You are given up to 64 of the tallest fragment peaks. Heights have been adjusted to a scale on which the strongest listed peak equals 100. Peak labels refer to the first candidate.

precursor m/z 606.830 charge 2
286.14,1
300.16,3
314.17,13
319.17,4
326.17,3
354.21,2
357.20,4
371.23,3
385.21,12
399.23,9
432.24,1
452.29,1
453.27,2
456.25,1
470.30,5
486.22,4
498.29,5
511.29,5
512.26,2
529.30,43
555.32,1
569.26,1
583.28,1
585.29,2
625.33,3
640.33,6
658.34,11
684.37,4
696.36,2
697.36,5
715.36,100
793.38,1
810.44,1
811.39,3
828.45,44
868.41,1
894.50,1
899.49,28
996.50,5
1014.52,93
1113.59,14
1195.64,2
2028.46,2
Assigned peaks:
ion	m/z
y3 +DGK	319.17
y4 +I	432.24
y5 +P	529.30
y6 +Q(deam)	658.34
y7 +G	715.36
y8 +L	828.45
y9 +A	899.49
y10 +D	1014.52
y11 +V	1113.59
b3 +VVD	314.17
b4 +A	385.21
b5 +L	498.29
b6 +G	555.32
b7 +Q(deam)	684.37
b9 +PI	894.50
y5-H2O	511.29
y6-H2O	640.33
y7-H2O	697.36
y8-H2O	810.44
y10-H2O	996.50
DAL internal	300.16
PID internal	326.17
VDAL internal	399.23
Proposed peptide: VVDALGQ(deam)PIDGK
Confidence in the match: very high, 99%
Intensity explained: 90%; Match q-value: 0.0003; Organism: Phytophthora nicotianae; Observed mass: 1211.645 Da; Residues the ladder does not order: D10-K12

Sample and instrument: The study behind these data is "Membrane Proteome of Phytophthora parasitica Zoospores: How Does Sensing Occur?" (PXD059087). Species: Phytophthora nicotianae. Experimental condition: material: zoospore flagella membrane fraction; time: zoospore stage; medium: V8 liquid medium, then 2% water agar for 7 days, zoospores released in water; extract: membrane-enriched (Mem-PER), SDS-PAGE gel band in-gel tryptic digest. The protease used was trypsin. The instrument was timsTOF Pro.